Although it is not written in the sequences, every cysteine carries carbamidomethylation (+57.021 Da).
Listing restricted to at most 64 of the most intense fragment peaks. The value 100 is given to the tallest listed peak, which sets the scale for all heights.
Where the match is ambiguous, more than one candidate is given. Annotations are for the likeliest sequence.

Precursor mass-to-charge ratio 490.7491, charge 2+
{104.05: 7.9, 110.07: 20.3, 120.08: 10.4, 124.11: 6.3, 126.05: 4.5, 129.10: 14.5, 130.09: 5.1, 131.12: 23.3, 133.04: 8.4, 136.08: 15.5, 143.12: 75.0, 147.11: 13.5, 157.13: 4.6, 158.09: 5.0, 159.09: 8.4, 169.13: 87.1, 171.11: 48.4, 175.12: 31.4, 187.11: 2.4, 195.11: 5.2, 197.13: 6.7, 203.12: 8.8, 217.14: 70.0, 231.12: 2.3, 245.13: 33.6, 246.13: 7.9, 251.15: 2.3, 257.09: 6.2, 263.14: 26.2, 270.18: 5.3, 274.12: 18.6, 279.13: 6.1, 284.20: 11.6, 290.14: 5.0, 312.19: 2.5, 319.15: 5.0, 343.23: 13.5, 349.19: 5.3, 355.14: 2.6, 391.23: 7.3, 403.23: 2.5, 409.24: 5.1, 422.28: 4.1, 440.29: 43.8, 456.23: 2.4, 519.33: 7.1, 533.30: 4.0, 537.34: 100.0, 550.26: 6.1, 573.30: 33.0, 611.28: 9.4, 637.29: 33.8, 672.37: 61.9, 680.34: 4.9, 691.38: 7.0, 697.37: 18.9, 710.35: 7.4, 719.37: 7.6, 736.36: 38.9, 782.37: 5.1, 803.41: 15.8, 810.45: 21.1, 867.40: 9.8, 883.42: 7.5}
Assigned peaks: y1 +R at 175.12, y2 +D at 290.14, y3 +L at 403.23, y4 +M[Oxidation] at 550.26, y5 +S at 637.29, y5++ at 319.15, y6 +V at 736.36, y7 +M at 867.40, b2 +LM at 245.13, y1-NH3 at 158.09, y5-CH4SO at 573.30, y6-CH4SO at 672.37, y7-CH4SO at 803.41, a2 at 217.14, imm M at 104.05
Proposed peptides:
#1 LMVSM[Oxidation]LDR (confidence 99%)
Formula: C40H73N11O13S2 | Calculated mass: 979.4831 Da | Precursor error: +0.6 ppm | Matched intensity: 33% | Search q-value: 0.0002 | Protein match: Sorcin (SRI, P30626) | Species: Homo sapiens

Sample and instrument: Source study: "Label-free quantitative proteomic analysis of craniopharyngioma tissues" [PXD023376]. Taxon: Homo sapiens. Protease: trypsin. Acquisition details: instrument Q Exactive Plus, fragmentation HCD.